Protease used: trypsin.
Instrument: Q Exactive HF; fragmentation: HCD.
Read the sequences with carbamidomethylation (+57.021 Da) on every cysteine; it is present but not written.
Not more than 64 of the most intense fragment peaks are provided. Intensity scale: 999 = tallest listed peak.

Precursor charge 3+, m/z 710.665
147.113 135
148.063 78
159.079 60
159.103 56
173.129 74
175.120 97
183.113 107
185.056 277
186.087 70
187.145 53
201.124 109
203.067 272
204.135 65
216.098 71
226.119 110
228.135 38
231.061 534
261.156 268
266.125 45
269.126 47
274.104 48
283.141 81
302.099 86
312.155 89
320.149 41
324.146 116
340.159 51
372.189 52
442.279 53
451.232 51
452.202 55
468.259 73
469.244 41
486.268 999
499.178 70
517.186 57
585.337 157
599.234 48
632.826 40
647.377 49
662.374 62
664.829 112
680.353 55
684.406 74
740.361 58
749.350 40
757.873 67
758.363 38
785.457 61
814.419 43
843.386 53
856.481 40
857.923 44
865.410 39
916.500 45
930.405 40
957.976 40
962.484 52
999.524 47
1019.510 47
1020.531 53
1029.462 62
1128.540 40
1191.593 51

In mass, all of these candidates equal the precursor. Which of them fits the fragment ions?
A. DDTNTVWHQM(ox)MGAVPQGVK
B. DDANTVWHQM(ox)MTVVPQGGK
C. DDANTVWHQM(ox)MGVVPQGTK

B, i.e. DDANTVWHQM(ox)MTVVPQGGK.

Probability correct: 0.90
Other possibilities: DDANTVWHQMM(ox)TVVPQGGK (0.10)
Peak assignments under the best match:
ion	m/z
y1	147.11
internal TV-CO	173.13
internal TV-H2O	183.11
internal AN	186.09
internal TV	201.12
a2	203.07
y2	204.14
internal NT	216.10
internal PQ	226.12
b2	231.06
y3	261.16
internal HQ	266.13
a3	274.10
internal PQG	283.14
b3	302.10
internal WH	324.15
y4-NH3	372.19
internal WHQ	452.20
y5-NH3	469.24
y5	486.27
b5-H2O	499.18
b5	517.19
y6	585.34
b6-NH3	599.23
y12-CH4SO(2+)	632.83
y12(2+)	664.83
y7	684.41
y13-NH3(2+)	749.35
y13(2+)	757.87
y8	785.46
y15(2+)	857.92
y9	916.50
y11	1191.59